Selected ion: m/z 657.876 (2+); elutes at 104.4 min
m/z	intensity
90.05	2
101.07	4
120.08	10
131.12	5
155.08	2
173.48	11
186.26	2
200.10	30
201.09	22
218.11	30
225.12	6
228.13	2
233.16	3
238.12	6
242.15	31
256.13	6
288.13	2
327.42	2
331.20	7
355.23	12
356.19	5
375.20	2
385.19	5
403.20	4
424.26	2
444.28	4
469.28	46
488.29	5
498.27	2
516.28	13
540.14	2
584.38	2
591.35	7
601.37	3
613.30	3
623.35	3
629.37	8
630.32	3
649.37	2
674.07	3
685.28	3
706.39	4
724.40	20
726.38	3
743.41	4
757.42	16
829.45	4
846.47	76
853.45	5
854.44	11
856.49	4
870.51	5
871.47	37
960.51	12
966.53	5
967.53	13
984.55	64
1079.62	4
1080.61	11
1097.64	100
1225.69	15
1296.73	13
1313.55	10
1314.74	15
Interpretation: LQLNPGTFLIQA
Probability correct: 99%
Modified residues: none; Elemental formula: C61H99N15O17; Theoretical neutral mass: 1313.7343 Da; Matched intensity: 85%; Backbone bonds with an ion: 9 of 11; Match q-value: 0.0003; Protein match: Transcription factor Sp3 (SP3, Q02447); Location: 441-452; Protein's organism: Homo sapiens; Neutral mass: 1313.737 Da; Residues whose order the peaks leave open: L1-Q2, P5-G6
Fragment annotation:
  90.05 y1
  101.07 imm(Q)
  120.08 imm(F)
  155.08 internal PG
  200.10 y2-H2O
  201.09 y2-NH3
  218.11 y2
  225.12 b2-NH3
  228.13 internal LN
  238.12 internal PGT-H2O
  242.15 b2
  256.13 internal PGT
  331.20 y3
  355.23 b3
  356.19 internal QLN
  403.20 internal PGTF
  444.28 y4
  469.28 b4
  516.28 internal PGTFL
  591.35 y5
  623.35 b6
  629.37 internal PGTFLI
  706.39 b7-H2O
  724.40 b7
  829.45 y8-NH3
  846.47 y8
  853.45 b8-H2O
  854.44 b8-NH3
  871.47 b8
  960.51 y9
  966.53 b9-H2O
  967.53 b9-NH3
  984.55 b9
  1079.62 b10-H2O
  1080.61 b10-NH3
  1097.64 b10
  1225.69 b11
  1314.74 parent

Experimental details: The sample derives from Homo sapiens. The sample: run type: fraction series; strain: SK-N-MC expressing HLA-A*02:01; material: cells; health: Ewing sarcoma; treatment: untreated; extract: HLA class I peptides (bb7.2 immunoprecipitation); fraction: 6. The peptides were analyzed without enzymatic digestion. Source instrument: Orbitrap Fusion.